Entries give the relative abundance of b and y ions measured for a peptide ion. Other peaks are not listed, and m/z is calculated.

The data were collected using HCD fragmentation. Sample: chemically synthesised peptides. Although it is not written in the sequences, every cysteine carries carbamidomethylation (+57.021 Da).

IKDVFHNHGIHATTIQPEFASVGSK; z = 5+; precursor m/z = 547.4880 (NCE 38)
147.113 55.8 [y1]
234.145 25.1 [y2]
242.186 16.9 [b2]
291.166 76.0 [y3]
348.190 2.5 [y7^2]
357.213 9.9 [b3]
390.235 38.9 [y4]
412.711 3.2 [y8^2]
427.730 2.0 [b7^2]
433.563 12.5 [b11^3]
456.282 3.7 [b4]
457.242 8.9 [b12^3]
461.237 24.3 [y9^2]
477.267 63.3 [y5]
490.925 14.2 [b13^3]
496.259 3.2 [b8^2]
524.607 13.2 [b14^3]
524.770 3.9 [b9^2]
524.939 13.0 [y15^3]
525.267 7.7 [y10^2]
548.304 100.0 [y6]
562.302 2.6 [b15^3]
581.312 4.0 [b10^2]
581.809 3.9 [y11^2]
603.350 2.1 [b5]
604.988 2.2 [b16^3]
627.327 3.6 [y18^3]
649.841 25.6 [b11^2]
685.360 17.0 [b12^2]
695.372 82.9 [y7]
735.884 12.8 [b13^2]
740.409 4.9 [b6]
786.408 26.8 [b14^2]
786.904 17.5 [y15^2]
842.950 10.0 [b15^2]
843.446 10.1 [y16^2]
854.452 2.7 [b7]
906.979 5.2 [b16^2]
921.468 19.8 [y9]
991.511 2.8 [b8]
1048.532 3.4 [b9]
1161.616 7.4 [b10]
1162.610 5.2 [y11]

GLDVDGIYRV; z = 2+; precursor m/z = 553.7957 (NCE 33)
118.086 3.5 [y1]
171.113 33.6 [b2]
274.187 5.4 [y2]
286.140 62.7 [b3]
385.208 1.8 [b4]
437.251 16.3 [y3]
550.335 5.1 [y4]
607.356 71.3 [y5]
722.383 100.0 [y6]
821.452 35.5 [y7]
936.479 58.3 [y8]

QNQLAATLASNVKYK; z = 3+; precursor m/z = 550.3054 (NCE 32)
147.113 31.5 [y1]
243.109 18.1 [b2]
310.176 14.6 [y2]
369.711 9.3 [y6^2]
371.167 4.6 [b3]
405.229 18.4 [y7^2]
438.271 16.5 [y3]
461.771 12.7 [y8^2]
484.251 3.9 [b4]
512.295 18.6 [y9^2]
547.814 34.4 [y10^2]
555.289 5.2 [b5]
583.332 47.9 [y11^2]
626.326 10.0 [b6]
639.874 16.1 [y12^2]
651.382 17.8 [y5]
727.373 11.5 [b7]
738.414 79.5 [y6]
809.452 100.0 [y7]
922.536 34.4 [y8]
1023.583 11.9 [y9]
1094.620 9.3 [y10]

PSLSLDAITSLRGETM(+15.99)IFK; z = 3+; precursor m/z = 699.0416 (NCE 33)
147.113 42.8 [y1]
185.092 100.0 [b2]
294.181 65.6 [y2]
298.176 25.2 [b3]
385.208 17.7 [b4]
407.265 8.1 [y3]
613.319 7.0 [b6]
655.348 7.0 [y5]
684.356 7.2 [b7]
706.384 6.5 [y12^2]
741.903 29.9 [y13^2]
771.412 24.3 [b15^2]
799.416 58.1 [y14^2]
855.958 30.3 [y15^2]
899.474 82.0 [y16^2]
956.016 54.6 [y17^2]
999.532 81.2 [y18^2]
1298.677 13.0 [y11]

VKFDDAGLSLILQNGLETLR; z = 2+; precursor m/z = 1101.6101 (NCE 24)
175.119 38.8 [y1]
228.171 21.8 [b2]
389.251 28.7 [y3]
490.266 30.0 [b4]
518.293 28.6 [y4]
605.293 75.9 [b5]
676.330 51.9 [b6]
688.399 33.0 [y6]
733.352 22.4 [b7]
802.442 44.5 [y7]
846.436 92.6 [b8]
930.500 54.3 [y8]
933.468 27.0 [b9]
988.028 14.6 [y18^2]
1043.584 100.0 [y9]
1046.552 38.2 [b10]
1052.076 12.6 [y19^2]
1156.668 76.0 [y10]
1159.636 58.2 [b11]
1269.753 48.6 [y11]
1272.720 43.7 [b12]
1356.785 88.6 [y12]
1469.869 20.3 [y13]
1526.890 56.2 [y14]
1597.927 52.2 [y15]
1684.927 16.2 [b16]
1827.981 15.3 [y17]

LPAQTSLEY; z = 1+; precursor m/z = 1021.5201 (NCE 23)
211.144 2.5 [b2]
282.181 1.0 [b3]
311.124 0.9 [y2]
410.240 22.0 [b4]
424.208 0.5 [y3]
511.287 25.0 [b5]
598.320 25.7 [b6]
612.288 3.7 [y5]
711.404 50.2 [b7]
740.346 10.0 [y6]
811.383 4.9 [y7]
840.446 100.0 [b8]
908.436 13.8 [y8]

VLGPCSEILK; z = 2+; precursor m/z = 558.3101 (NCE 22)
147.113 3.5 [y1]
213.160 41.5 [b2]
260.197 1.9 [y2]
270.181 9.6 [b3]
373.281 0.9 [y3]
375.197 0.5 [y6^2]
423.723 17.7 [y7^2]
452.234 100.0 [y8^2]
502.324 0.6 [y4]
508.776 30.7 [y9^2]
527.265 0.5 [b5]
589.356 2.4 [y5]
614.297 0.2 [b6]
743.339 0.4 [b7]
749.386 2.1 [y6]
846.439 11.1 [y7]
856.423 1.3 [b8]
903.460 84.0 [y8]
969.507 1.9 [b9]
1016.544 2.9 [y9]

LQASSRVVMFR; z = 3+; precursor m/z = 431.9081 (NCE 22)
175.119 0.6 [y1]
242.150 12.3 [b2]
313.187 1.2 [b3]
322.180 0.5 [b6^2]
322.187 0.5 [y2]
371.714 0.2 [b7^2]
447.753 0.8 [y7^2]
453.228 1.1 [y3]
491.269 8.8 [y8^2]
526.787 100.0 [y9^2]
552.296 0.7 [y4]
590.816 31.5 [y10^2]
651.365 0.4 [y5]
742.421 0.3 [b7]

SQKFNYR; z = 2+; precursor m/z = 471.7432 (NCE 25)
175.119 6.4 [y1]
216.098 46.4 [b2]
338.182 3.5 [y2]
344.193 4.1 [b3]
364.198 40.4 [y5^2]
428.227 6.6 [y6^2]
452.225 19.8 [y3]
491.261 6.6 [b4]
599.294 83.4 [y4]
605.304 0.7 [b5]
727.389 100.0 [y5]
768.367 1.4 [b6]

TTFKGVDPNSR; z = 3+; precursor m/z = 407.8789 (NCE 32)
175.119 29.3 [y1]
203.103 7.3 [b2]
237.127 12.2 [y4^2]
262.151 9.0 [y2]
376.194 22.4 [y3]
436.733 16.2 [y8^2]
473.247 100.0 [y4]
535.287 2.8 [b5]
588.274 8.4 [y5]
687.342 3.4 [y6]
744.363 36.8 [y7]
749.383 3.1 [b7]
872.458 4.9 [y8]